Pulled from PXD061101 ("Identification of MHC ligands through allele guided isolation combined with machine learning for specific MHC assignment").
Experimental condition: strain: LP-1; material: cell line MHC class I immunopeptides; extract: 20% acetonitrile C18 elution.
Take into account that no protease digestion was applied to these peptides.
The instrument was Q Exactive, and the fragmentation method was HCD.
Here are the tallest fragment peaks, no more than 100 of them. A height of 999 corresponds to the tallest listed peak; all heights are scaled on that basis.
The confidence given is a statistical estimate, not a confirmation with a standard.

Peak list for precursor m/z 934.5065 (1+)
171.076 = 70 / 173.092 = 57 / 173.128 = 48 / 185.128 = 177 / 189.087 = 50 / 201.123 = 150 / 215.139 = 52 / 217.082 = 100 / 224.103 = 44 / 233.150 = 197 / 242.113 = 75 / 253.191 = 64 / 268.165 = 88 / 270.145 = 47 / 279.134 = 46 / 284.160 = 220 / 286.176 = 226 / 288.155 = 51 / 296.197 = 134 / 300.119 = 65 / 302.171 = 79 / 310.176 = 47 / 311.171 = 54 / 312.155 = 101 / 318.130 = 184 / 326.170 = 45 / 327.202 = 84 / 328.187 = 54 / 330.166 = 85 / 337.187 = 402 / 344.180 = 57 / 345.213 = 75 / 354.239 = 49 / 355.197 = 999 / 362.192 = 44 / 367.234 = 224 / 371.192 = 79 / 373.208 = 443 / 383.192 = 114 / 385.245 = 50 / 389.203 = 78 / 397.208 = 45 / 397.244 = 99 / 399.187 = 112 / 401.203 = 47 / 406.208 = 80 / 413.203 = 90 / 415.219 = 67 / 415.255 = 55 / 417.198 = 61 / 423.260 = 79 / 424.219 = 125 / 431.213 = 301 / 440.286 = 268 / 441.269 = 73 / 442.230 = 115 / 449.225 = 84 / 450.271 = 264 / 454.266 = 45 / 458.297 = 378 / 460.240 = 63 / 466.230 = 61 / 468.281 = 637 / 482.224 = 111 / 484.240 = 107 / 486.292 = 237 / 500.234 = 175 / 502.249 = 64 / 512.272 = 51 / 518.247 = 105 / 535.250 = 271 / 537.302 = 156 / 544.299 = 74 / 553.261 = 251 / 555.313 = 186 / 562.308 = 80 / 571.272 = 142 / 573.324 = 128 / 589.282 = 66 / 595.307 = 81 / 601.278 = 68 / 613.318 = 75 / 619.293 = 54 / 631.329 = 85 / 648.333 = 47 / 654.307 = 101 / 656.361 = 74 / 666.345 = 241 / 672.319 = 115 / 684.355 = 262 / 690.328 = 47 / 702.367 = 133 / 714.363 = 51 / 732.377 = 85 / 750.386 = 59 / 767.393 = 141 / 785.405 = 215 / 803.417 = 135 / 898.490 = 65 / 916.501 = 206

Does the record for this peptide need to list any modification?
No modification to report.

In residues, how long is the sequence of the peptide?
9 residues long.

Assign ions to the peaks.
m/z 233.150: y_2 +TL
m/z 362.192: y_3 +E
m/z 449.225: y_4 +S
m/z 562.308: y_5 +I
m/z 750.386: y_7 +TS
m/z 185.128: b_2 +LA
m/z 286.176: b_3 +T
m/z 373.208: b_4 +S
m/z 486.292: b_5 +I
m/z 573.324: b_6 +S
m/z 702.367: b_7 +E
m/z 803.417: b_8 +T
m/z 215.139: y_2-H2O
m/z 344.180: y_3-H2O
m/z 431.213: y_4-H2O
m/z 544.299: y_5-H2O
m/z 631.329: y_6-H2O
m/z 732.377: y_7-H2O
m/z 355.197: b_4-H2O
m/z 468.281: b_5-H2O
m/z 555.313: b_6-H2O
m/z 684.355: b_7-H2O
m/z 785.405: b_8-H2O
m/z 345.213: a_4
m/z 458.297: a_5
m/z 916.501: prec-H2O
m/z 270.145: int(SIS-H2O)
m/z 284.160: int(TSI-H2O)
m/z 288.155: int(SIS)
m/z 300.119: int(SET-H2O)
m/z 302.171: int(TSI)
m/z 312.155: int(ISE-H2O)
m/z 318.130: int(SET)
m/z 330.166: int(ISE)
m/z 389.203: int(TSIS)
m/z 417.198: int(SISE)

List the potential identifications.
LATSISETL (0.99)

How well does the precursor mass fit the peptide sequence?
Calculated m/z: 934.5092; error: -2.8 ppm.